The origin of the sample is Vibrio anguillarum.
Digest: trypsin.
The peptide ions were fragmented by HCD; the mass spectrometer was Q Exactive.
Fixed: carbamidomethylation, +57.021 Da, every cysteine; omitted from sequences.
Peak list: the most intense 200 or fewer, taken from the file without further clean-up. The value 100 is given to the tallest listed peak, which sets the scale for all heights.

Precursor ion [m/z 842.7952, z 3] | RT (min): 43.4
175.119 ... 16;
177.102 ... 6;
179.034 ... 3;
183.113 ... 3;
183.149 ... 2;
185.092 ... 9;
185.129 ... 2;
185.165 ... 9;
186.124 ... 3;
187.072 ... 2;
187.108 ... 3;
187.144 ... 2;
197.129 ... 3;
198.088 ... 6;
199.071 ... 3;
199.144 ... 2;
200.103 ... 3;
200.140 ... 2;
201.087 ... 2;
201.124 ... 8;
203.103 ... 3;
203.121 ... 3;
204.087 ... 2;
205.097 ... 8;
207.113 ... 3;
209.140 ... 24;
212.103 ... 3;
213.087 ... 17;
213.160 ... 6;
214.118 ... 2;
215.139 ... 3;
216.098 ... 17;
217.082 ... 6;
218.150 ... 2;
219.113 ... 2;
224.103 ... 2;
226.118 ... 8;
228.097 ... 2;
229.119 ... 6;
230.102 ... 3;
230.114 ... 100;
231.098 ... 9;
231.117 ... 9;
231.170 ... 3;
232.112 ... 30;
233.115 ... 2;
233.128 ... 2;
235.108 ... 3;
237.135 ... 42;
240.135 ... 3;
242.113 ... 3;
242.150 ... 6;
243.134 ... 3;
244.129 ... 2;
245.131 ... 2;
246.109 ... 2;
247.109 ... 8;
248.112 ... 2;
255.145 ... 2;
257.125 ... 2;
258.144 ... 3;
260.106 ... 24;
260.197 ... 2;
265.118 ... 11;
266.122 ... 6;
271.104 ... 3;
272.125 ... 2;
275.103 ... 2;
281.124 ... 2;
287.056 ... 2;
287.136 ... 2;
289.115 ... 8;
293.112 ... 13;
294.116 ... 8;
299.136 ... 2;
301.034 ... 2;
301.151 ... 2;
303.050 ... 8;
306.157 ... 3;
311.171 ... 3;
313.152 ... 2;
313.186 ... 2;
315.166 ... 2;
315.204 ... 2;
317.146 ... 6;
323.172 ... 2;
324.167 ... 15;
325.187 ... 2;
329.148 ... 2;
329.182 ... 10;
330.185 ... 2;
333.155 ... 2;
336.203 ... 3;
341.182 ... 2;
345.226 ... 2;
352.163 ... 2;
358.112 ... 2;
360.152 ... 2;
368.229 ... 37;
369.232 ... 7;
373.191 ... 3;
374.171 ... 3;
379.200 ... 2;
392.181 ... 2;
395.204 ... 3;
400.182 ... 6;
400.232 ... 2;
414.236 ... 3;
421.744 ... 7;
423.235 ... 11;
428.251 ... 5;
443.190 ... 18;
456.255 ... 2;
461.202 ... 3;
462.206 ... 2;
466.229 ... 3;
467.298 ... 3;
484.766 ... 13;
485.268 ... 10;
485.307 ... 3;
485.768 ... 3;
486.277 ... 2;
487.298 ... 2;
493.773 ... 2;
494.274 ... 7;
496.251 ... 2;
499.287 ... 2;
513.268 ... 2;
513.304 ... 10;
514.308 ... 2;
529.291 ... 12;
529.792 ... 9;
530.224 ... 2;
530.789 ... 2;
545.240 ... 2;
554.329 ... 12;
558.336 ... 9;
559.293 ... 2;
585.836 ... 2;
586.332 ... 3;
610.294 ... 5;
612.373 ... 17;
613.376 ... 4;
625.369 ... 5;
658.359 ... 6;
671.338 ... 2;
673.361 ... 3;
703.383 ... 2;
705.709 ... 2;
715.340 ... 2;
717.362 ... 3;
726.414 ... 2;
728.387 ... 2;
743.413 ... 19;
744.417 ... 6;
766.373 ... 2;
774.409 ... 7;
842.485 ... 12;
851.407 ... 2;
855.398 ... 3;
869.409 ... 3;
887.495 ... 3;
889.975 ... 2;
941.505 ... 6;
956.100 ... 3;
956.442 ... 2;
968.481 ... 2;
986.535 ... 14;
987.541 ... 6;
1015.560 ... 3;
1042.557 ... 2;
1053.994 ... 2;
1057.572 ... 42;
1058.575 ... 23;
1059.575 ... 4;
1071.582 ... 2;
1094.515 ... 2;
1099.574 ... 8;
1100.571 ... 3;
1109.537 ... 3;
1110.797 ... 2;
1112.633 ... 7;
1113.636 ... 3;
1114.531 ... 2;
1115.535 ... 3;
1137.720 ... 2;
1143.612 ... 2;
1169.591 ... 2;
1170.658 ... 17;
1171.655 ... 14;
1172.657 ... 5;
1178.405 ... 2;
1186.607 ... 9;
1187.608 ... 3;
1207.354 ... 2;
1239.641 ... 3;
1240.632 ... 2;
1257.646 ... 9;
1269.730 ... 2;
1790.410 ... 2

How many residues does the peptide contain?
It contains 26 residues.

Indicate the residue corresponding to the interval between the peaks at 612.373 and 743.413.
The separation is 131.040, consistent with methionine (M) at residue mass 131.040.

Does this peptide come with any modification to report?
No, none.

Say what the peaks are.
231.170 = y2; 368.229 = y3; 467.298 = y4; 554.329 = y5; 625.369 = y6; 313.186 = y6++; 726.414 = y7; 941.505 = y9; 1042.557 = y10; 1099.574 = y11; 1186.607 = y12; 1257.646 = y13; 186.124 = b2; 301.151 = b3; 414.236 = b4; 513.304 = b5; 612.373 = b6; 743.413 = b7; 421.744 = b8++; 986.535 = b10; 493.773 = b10++; 1057.572 = b11; 529.291 = b11++; 1170.658 = b12; 585.836 = b12++; 1269.730 = b13; 213.160 = y2-H2O; 513.268 = y10-NH3++; 1169.591 = y12-NH3; 1239.641 = y13-H2O; 456.255 = b9-H2O++; 484.766 = b10-H2O++; 485.307 = a5; 198.088 = int SGA-H2O; 216.098 = int SGA; 226.118 = int VSG-H2O; 228.097 = int SGT-H2O; 240.135 = int VAS-H2O; 242.150 = int GAL; 244.129 = int VSG; 246.109 = int SGT; 258.144 = int VAS; 287.136 = int NTA; 299.136 = int TTN-H2O; 306.157 = int SVH-H2O; 315.166 = int VSGA; 317.146 = int TTN; 324.167 = int SVH; 329.182 = int SGAL; 330.185 = int VVM; 336.203 = int VHV; 395.204 = int ASVH; 423.235 = int SVHV; 369.232 = y3 M+1; 485.268 = b10-H2O++ M+1; 485.768 = b10-H2O++ M+2; 514.308 = b5 M+1; 529.792 = b11++ M+1; 586.332 = b12++ M+1; 613.376 = b6 M+1; 744.417 = b7 M+1; 987.541 = b10 M+1; 1058.575 = b11 M+1; 1059.575 = b11 M+2; 1100.571 = y11 M+1; 1171.655 = b12 M+1; 1172.657 = b12 M+2; 1187.608 = y12 M+1

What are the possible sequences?
  KGDIVVMVSGALVASGTTNTASVHVL [99%]

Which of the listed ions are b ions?
b2, b3, b4, b5, b6, b7, b8, b10, b11, b12 and b13.